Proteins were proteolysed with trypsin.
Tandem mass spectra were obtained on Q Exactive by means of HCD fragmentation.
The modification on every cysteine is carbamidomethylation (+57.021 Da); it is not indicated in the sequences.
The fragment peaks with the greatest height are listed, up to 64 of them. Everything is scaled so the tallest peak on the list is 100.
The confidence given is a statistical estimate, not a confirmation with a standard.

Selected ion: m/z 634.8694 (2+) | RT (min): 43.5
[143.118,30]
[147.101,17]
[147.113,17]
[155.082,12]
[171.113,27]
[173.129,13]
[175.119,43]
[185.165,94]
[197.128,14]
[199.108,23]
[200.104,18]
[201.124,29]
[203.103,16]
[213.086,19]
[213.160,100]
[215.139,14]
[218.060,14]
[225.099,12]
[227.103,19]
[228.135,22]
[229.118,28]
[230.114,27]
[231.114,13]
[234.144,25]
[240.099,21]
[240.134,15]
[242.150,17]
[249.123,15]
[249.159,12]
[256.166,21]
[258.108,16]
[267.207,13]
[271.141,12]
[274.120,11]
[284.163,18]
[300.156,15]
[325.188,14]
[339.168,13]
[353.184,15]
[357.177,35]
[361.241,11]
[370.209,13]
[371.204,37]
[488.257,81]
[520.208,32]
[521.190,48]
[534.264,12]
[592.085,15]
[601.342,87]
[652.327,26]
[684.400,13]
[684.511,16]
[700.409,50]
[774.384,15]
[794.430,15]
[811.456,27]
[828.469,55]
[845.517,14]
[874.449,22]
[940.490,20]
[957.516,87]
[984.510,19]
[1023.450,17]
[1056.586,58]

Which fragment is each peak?
143.118 int. IG-CO
171.113 int. IG
175.119 y1
185.165 a2
200.104 int. QA
201.124 int. VE-CO
213.160 b2
228.135 int. QV
229.118 int. VE
230.114 int. EQ-CO
240.099 int. EQ-H2O
258.108 int. EQ
339.168 int. VEQ-H2O
357.177 int. VEQ
370.209 int. IGQA
488.257 y5
601.342 y6
700.409 y7
828.469 y8
940.490 y9-NH3
957.516 y9
1056.586 y10

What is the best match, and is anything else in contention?
- VLVEQVIGQAGR	99%

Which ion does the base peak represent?
You are looking at b2 at m/z 213.160, which corresponds to the first 2 residues (VL), charge 1+.

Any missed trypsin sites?
Zero.

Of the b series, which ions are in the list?
b2.